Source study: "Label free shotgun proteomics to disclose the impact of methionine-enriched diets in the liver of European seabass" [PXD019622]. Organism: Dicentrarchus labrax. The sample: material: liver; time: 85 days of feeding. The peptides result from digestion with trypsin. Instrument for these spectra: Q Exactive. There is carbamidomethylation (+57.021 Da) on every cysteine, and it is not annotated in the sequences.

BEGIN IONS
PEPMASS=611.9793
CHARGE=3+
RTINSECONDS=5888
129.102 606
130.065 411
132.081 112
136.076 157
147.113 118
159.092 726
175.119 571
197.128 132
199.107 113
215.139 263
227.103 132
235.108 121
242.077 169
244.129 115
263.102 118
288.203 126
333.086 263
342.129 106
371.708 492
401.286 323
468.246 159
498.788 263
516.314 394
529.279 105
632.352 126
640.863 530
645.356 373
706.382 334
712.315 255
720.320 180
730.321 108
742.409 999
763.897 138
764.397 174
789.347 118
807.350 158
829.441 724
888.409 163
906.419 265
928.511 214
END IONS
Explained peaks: 175.12 is y1, 199.11 is internal-PE-CO, 227.10 is internal-PE, 235.11 is a2, 244.13 is internal-DK, 263.10 is b2, 288.20 is y2, 342.13 is internal-PED, 371.71 is y6++, 401.29 is y3, 516.31 is y4, 645.36 is y5, 720.32 is b6, 742.41 is y6, 789.35 is b7-H2O, 807.35 is b7, 829.44 is y7, 888.41 is b8-H2O, 906.42 is b8, 928.51 is y8
Candidates:
1. FDDDKVSVVSPEDILR, 99%
Modified residues: none; Mass error: +0.3 ppm; Explained intensity: 53%; Measured neutral mass: 1832.916 Da